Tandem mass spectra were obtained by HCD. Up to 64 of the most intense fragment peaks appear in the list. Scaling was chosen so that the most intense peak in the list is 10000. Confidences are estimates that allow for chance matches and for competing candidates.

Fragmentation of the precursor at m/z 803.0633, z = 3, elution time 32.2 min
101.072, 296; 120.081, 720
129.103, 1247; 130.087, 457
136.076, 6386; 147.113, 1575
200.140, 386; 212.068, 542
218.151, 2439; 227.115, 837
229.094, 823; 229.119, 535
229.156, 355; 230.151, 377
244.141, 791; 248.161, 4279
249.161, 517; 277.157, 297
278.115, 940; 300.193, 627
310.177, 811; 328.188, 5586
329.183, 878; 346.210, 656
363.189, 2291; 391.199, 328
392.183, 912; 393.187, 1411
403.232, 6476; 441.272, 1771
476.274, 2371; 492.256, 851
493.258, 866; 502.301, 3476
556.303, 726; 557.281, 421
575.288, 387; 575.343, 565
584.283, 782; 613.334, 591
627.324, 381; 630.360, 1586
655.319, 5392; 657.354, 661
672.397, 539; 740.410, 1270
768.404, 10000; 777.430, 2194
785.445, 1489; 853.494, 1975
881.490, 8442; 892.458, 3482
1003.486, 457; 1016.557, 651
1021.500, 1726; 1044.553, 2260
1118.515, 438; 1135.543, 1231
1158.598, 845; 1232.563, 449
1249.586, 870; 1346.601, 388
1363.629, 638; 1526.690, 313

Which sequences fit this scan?
SRPENAIIYNNNEDFQVGQAK 0.99

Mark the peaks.
101.072: imm Q; 120.081: imm F; 129.103: y1-H2O; 130.087: y1-NH3; 136.076: imm Y; 147.113: y1; 200.140: y2-H2O; 218.151: y2; 227.115: b2-NH3; 229.094: internal NN; 244.141: b2; 249.161: internal IY-CO; 277.157: internal IY; 278.115: internal YN; 329.183: y3-NH3; 346.210: y3; 391.199: internal IYN; 403.232: y4; 502.301: y5; 584.283: b5; 613.334: y6-NH3; 627.324: a6; 630.360: y6; 655.319: b6; 740.410: a7; 768.404: b7; 777.430: y7; 853.494: a8; 881.490: b8; 892.458: y8; 1003.486: y9-H2O; 1016.557: a9; 1021.500: y9; 1044.553: b9; 1118.515: y10-NH3; 1135.543: y10; 1158.598: b10; 1232.563: y11-NH3; 1249.586: y11; 1346.601: y12-NH3; 1363.629: y12; 1526.690: y13

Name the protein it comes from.
Transketolase (TKT, P29401), residues 473 to 493.

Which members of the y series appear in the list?
y1, y2, y3, y4, y5, y6, y7, y8, y9, y10, y11, y12 and y13.

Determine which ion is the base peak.
m/z 768.404 is labelled b7, which refers to the first 7 residues (SRPENAI), charge 1+.

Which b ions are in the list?
b2, b5, b6, b7, b8, b9 and b10.